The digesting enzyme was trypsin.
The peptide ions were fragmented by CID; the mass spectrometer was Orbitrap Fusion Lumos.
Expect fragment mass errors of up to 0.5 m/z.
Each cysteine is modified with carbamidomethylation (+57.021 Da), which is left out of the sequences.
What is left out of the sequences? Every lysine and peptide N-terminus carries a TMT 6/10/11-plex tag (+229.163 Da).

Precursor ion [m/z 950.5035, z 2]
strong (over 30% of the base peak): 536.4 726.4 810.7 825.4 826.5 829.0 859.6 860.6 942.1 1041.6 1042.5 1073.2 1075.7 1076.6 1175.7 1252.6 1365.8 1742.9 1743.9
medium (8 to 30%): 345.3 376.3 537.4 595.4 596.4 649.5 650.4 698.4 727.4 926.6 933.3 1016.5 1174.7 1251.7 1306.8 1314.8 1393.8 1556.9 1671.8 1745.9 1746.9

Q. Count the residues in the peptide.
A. It has 12 residues.

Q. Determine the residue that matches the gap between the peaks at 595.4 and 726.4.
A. Difference 131.0, in line with methionine (M) (residue mass 131.0).

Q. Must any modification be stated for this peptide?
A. None.

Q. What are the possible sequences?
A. DYSMVESPLICK (very strong, 99%)

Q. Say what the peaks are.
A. 859.6 (y5+) | 825.4 (b5+) | 536.4 (y2+) | 726.4 (b4+) | 1041.6 (b7+) | 826.5 (b5+ isotope) | 1075.7 (y7+) | 1174.7 (y8+) | 649.5 (y3+) | 595.4 (b3+) | 727.4 (b4+ isotope) | 537.4 (y2+ isotope) | 345.3 (b1+) | 926.6 (a6+) | 698.4 (a4+) | 376.3 (y1+) | 1251.7 (b9+)

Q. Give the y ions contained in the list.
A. y1, y2, y3, y5, y7 and y8.